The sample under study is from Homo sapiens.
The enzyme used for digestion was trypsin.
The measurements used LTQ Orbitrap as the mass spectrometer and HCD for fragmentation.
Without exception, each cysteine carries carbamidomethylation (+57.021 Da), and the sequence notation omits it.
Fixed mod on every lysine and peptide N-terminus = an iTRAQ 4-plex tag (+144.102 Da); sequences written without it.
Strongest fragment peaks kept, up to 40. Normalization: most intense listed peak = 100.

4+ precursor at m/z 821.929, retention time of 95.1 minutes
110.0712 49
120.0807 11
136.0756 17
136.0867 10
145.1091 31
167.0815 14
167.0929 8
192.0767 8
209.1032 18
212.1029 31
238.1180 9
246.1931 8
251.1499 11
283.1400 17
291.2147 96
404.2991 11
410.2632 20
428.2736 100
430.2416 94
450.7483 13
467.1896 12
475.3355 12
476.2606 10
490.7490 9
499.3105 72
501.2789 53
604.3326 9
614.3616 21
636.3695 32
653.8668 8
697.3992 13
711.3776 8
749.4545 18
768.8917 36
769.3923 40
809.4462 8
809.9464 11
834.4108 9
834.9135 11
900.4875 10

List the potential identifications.
VADALTNAVAHVDDMPNALSALSDLHAHK, 99%

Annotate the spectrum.
y1 +K = 291.2147, y2 +H = 428.2736, y3 +A = 499.3105, y4 +H = 636.3695, y5 +L = 749.4545, y7++ +SD = 476.2606, y14++ = 809.4462, b3 +VAD = 430.2416, b4 +A = 501.2789, b5 +L = 614.3616, b8 +TNA = 900.4875, b11++ +VAH = 604.3326, b12++ +V = 653.8668, b13++ +D = 711.3776, b14++ +D = 768.8917, b15++ +M = 834.4108, y2-H2O = 410.2632, b6-H2O = 697.3992, internal AH = 209.1032, internal PN = 212.1029, internal LH = 251.1499, internal PNA = 283.1400, internal HVDD = 467.1896, imm. H = 110.0712, tag ion = 145.1091, b14++ iso1 = 769.3923, y14++ iso1 = 809.9464, b15++ iso1 = 834.9135

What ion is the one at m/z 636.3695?
The ion y4 gives the peak at m/z 636.3695; it corresponds to the last 4 residues (HAHK), charge 1+.

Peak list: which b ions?
b3, b4, b5, b8, b11, b12, b13, b14 and b15.

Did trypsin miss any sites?
No site was missed.

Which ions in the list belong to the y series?
y1, y2, y3, y4, y5, y7 and y14.